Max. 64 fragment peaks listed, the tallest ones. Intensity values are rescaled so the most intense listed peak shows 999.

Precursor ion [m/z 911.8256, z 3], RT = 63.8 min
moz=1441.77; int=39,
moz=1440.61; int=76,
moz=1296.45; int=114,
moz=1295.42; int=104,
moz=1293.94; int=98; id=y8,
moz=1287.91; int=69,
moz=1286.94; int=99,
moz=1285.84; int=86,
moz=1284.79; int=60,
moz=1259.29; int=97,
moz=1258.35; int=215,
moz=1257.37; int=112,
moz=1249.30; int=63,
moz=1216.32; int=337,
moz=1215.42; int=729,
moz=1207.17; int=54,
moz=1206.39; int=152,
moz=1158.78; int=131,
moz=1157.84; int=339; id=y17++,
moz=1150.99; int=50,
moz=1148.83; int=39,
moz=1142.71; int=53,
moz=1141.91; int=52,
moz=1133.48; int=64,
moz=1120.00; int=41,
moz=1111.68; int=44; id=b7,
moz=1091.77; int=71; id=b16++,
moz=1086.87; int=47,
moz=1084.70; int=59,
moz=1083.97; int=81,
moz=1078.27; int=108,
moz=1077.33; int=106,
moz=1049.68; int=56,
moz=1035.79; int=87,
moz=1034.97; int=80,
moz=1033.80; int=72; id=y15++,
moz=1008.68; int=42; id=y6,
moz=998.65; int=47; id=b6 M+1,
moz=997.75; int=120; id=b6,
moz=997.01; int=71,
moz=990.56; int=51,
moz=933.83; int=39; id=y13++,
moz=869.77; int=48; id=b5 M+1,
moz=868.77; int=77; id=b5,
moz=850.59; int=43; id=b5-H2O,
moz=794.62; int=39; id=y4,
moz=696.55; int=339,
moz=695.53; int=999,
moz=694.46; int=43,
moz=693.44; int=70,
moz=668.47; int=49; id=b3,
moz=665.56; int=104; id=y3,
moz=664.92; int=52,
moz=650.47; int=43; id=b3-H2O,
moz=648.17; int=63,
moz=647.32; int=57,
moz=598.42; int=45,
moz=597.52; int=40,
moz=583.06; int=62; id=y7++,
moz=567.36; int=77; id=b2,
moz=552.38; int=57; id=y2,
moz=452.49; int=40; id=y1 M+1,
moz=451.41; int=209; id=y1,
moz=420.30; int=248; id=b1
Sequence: [iTRAQ8plex]-DFTSLENTVEERLTELTK[iTRAQ8plex] (very high, 99%)
Modifications: an iTRAQ 8-plex tag on the N-terminus and an iTRAQ 8-plex tag on K18 | Molecular formula: C105[13C]14H197N29[15N]2O41 | Monoisotopic mass: 2732.4694 Da | Error: -5.3 ppm | Explained intensity: 27% | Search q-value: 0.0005 | Protein: Cytoskeleton-associated protein 4 (Ckap4, D3ZH41) | Precursor neutral mass: 2732.455 Da

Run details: Derived from Rattus rattus. Protease for the digest: trypsin. Acquired on LTQ Orbitrap Velos with CID. Fragment m/z values are accurate only to about 0.5.